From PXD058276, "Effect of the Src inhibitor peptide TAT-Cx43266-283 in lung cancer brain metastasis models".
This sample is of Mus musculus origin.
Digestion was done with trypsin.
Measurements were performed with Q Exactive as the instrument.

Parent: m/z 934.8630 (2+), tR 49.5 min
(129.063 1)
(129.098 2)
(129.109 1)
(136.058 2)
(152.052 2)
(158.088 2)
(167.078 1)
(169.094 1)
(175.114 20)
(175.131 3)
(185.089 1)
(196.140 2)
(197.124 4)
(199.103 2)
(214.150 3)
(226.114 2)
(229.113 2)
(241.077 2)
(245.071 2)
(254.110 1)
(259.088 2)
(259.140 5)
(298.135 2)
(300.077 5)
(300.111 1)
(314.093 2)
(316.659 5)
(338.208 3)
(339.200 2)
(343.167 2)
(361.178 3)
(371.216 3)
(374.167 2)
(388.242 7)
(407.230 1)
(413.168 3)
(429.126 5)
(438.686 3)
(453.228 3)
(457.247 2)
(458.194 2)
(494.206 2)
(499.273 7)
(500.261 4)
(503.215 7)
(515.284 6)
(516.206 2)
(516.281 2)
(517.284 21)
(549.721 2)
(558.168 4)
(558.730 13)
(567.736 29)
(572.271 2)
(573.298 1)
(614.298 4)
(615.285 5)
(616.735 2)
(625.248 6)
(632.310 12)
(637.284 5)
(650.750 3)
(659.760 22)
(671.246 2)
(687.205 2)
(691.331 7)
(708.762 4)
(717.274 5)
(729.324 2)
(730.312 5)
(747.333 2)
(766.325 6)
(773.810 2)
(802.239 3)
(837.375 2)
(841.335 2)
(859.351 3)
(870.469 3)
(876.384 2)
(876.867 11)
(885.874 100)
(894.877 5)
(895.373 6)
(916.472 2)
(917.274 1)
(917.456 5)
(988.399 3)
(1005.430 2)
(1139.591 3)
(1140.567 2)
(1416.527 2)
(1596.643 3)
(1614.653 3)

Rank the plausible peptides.
(-17.03)-QLLDS(+79.97)DEEEDDEGRR (firm, 99%)

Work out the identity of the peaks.
m/z 338.208: b3
m/z 371.216: y3-NH3
m/z 388.242: y3
m/z 438.686: y7^2+
m/z 453.228: b4
m/z 494.206: y8-H2O^2+
m/z 499.273: y4-H2O
m/z 500.261: y4-NH3
m/z 503.215: y8^2+
m/z 517.284: y4
m/z 558.730: y9-H2O^2+
m/z 567.736: y9^2+
m/z 614.298: y5-H2O
m/z 615.285: y5-NH3
m/z 616.735: y10-NH3^2+
m/z 625.248: y10^2+
m/z 632.310: y5
m/z 637.284: b6-H3PO4
m/z 659.760: y11-H3PO4^2+
m/z 708.762: y11^2+
m/z 717.274: y12-H3PO4^2+
m/z 729.324: y6-H2O
m/z 730.312: y6-NH3
m/z 747.333: y6
m/z 766.325: b7-H3PO4
m/z 773.810: y13-H3PO4^2+
m/z 859.351: y7-NH3
m/z 876.384: y7
m/z 885.874: precursor-H3PO4^2+
m/z 895.373: b8-H3PO4
m/z 988.399: y8-NH3
m/z 1005.430: y8
m/z 1596.643: b14-H3PO4

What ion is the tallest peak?
The identity of the m/z 885.874 peak is precursor-H3PO4^2+: the whole peptide after loss of phosphoric acid.